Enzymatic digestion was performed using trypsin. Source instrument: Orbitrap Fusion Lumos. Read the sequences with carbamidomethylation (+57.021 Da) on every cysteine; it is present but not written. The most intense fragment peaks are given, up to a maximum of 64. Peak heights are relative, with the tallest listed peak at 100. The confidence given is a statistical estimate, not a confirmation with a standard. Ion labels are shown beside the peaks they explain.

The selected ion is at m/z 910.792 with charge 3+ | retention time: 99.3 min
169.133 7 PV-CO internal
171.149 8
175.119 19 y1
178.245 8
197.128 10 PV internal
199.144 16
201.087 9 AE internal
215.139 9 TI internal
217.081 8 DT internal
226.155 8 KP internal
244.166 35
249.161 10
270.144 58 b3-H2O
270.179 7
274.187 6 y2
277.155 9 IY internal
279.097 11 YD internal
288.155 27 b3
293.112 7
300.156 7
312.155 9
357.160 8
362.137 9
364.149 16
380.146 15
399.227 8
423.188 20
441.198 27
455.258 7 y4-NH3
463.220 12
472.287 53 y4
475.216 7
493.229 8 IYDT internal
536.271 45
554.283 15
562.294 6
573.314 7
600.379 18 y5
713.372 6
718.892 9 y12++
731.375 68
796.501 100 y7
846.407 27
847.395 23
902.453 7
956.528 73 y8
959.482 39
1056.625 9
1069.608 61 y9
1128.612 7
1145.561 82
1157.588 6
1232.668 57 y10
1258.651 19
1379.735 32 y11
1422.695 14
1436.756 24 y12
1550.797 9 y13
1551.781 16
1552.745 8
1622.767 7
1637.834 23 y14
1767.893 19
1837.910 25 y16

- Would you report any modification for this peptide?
  The answer is no.

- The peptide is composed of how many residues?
  24 residues long.

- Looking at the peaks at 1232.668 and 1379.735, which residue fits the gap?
  Taking the difference yields 147.067, in agreement with phenylalanine (F), residue mass 147.068.

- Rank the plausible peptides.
  SSLIYDTIAESNGFYLCPVKPTVR
ID confidence: fairly confident, 90%